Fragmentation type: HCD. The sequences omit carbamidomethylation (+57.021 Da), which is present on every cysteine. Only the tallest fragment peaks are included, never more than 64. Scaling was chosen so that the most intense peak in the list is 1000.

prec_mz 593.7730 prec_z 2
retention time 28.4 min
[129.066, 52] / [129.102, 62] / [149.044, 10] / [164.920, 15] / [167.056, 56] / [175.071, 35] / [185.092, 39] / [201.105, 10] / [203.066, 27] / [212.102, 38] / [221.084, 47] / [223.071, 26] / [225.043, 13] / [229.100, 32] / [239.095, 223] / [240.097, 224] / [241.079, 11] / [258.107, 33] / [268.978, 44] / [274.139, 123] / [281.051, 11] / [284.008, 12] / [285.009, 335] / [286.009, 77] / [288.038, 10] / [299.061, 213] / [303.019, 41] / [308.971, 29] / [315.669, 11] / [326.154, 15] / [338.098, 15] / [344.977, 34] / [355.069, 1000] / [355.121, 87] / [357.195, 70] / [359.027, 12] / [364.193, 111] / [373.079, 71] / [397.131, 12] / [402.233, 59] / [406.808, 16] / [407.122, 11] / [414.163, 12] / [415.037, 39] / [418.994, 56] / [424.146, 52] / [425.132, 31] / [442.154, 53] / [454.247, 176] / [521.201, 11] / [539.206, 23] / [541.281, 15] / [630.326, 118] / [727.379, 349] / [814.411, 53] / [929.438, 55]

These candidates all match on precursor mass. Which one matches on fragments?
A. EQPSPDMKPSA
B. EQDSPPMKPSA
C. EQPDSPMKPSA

Choice B (EQDSPPMKPSA). Matching b and y ions: 4 for A, 9 for B and 6 for C.

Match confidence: near certain
Marked peaks:
240.097 b2-H2O
241.079 b2-NH3
258.107 b2
274.139 y3
315.669 y6++
326.154 internal PPM
355.121 b3-H2O
357.195 internal PMK
364.193 y7++
402.233 y4
442.154 b4-H2O
454.247 internal PPMK
539.206 b5-H2O
541.281 internal PMKPS
630.326 y6
727.379 y7
814.411 y8
929.438 y9